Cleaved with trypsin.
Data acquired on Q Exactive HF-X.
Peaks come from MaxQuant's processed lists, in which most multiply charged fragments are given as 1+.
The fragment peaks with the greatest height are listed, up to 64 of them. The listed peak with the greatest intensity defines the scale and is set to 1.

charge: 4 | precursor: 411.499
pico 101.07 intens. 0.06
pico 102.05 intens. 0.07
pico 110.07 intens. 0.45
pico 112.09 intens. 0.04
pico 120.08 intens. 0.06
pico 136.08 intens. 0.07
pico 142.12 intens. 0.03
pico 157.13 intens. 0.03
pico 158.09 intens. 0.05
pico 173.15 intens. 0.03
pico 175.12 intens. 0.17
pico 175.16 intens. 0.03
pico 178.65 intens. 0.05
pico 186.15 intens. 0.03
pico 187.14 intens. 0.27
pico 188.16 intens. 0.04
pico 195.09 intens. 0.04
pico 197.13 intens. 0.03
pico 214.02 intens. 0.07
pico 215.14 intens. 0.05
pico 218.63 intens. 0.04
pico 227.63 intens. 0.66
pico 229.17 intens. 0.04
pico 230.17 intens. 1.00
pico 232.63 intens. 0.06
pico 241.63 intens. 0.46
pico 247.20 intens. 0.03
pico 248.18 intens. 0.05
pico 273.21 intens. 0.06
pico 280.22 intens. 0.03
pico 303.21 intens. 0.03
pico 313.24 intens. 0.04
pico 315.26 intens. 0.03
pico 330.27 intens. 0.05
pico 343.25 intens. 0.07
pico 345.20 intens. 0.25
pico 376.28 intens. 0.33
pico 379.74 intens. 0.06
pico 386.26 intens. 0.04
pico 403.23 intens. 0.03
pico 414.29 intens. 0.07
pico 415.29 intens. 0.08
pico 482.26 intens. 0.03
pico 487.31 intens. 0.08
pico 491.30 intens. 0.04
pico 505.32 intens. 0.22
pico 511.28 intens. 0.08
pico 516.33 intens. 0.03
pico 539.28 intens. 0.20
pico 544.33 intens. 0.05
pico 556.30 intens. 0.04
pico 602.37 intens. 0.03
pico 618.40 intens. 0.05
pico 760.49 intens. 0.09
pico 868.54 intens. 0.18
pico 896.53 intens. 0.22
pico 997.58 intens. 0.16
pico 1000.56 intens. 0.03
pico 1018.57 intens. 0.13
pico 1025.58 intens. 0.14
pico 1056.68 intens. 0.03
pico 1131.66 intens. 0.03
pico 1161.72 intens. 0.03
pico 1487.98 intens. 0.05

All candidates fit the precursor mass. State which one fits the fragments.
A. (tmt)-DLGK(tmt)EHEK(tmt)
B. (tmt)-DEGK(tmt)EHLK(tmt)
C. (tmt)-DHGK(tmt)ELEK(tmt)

C fits best. The b and y ion matches total 3 for A, 2 for B and 10 for C.

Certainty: very high, 99%
Peaks accounted for:
- 102.05: Imm-E
- 110.07: Imm-H
- 230.17: tag ion
- 232.63: b2-H2O²⁺
- 241.63: b2²⁺
- 345.20: b1
- 376.28: y1
- 482.26: b2
- 487.31: y2-H2O
- 505.32: y2
- 511.28: a3
- 539.28: b3
- 544.33: internal GK(tmt)E
- 618.40: y3
- 868.54: a4
- 896.53: b4
- 997.58: a5
- 1025.58: b5
- 1161.72: y6